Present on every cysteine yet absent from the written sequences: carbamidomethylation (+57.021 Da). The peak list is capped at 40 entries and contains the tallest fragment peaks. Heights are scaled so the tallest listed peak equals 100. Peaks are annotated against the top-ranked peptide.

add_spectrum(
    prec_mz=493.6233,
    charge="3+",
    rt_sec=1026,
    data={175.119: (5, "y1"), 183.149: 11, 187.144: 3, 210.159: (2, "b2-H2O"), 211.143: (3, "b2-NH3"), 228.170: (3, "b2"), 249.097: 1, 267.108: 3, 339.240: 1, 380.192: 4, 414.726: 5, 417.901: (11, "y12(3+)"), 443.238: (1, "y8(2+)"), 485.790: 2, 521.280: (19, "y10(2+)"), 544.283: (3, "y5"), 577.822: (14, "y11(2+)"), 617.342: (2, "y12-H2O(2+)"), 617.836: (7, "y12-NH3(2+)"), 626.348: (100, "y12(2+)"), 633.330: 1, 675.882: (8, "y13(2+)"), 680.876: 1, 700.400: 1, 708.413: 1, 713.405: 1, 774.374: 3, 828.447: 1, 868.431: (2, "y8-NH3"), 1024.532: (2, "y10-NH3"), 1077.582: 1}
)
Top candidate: KVPLGVNARPSANR (confidence 99%)
Modified residues: none
Molecular formula: C63H111N23O18
Calculated mass: 1477.8477 Da
Mass error: +0.2 ppm
Explained intensity: 81%
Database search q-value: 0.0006
Order taken from the database: G5-V6, N7-R9, P10-N13

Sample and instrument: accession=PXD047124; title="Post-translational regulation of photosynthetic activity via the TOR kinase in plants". The sample originates from Nicotiana benthamiana. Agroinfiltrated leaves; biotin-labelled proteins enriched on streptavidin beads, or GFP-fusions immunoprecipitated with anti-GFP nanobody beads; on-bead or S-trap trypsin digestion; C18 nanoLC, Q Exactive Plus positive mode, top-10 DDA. Conditions of this sample: material: leaf. Protease used: trypsin. The method of fragmentation was HCD.